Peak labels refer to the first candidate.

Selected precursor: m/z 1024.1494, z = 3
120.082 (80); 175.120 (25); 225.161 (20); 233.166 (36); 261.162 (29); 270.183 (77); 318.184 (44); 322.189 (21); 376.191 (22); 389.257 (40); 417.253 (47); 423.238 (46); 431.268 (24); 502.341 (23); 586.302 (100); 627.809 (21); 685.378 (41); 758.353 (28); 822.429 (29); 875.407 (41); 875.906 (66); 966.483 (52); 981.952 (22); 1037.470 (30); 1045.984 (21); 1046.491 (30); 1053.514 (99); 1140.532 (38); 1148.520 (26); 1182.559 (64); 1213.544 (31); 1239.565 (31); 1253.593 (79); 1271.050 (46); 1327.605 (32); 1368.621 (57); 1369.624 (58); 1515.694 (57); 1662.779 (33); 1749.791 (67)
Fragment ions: 175.120 = y1 +R; 322.189 = y2 +F; 423.238 = y3 +T; 586.302 = y4 +Y; 685.378 = y5 +V; 822.429 = y6 +H; 966.483 = y8 +GS; 1053.514 = y9 +S; 1182.559 = y10 +E; 1253.593 = y11 +A; 1368.621 = y12 +D; 1515.694 = y13 +F; 758.353 = y13(2+); 1662.779 = y14 +F; 1749.791 = y15 +S; 875.407 = y15(2+); 981.952 = y17(2+) +NV; 1045.984 = y18(2+) +Q; 1213.544 = y21(2+) +M[+15.9949]GM; 1271.050 = y22(2+) +D; 1327.605 = y23(2+) +L; 270.183 = b3 +VGI; 417.253 = b4 +F; 1037.470 = y18-NH3(2+); 389.257 = a4; 233.166 = internal IF-CO; 261.162 = internal IF; 318.184 = internal GIF; 376.191 = internal FLD; 431.268 = internal GIFL; 120.082 = imm. F; 875.906 = y15(2+) 13C; 1046.491 = y18(2+) 13C; 1369.624 = y12 13C
Likeliest peptide: VGIFLDM[+15.9949]GMQNVSFFDAESGSHVYTFR
Estimated confidence: 55%
Competing matches: VGIFLDMGM[+15.9949]QNVSFFDAESGSHVYTFR (45%)

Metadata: This one is from Homo sapiens. Cleavage enzyme: trypsin. The fragments were produced by HCD.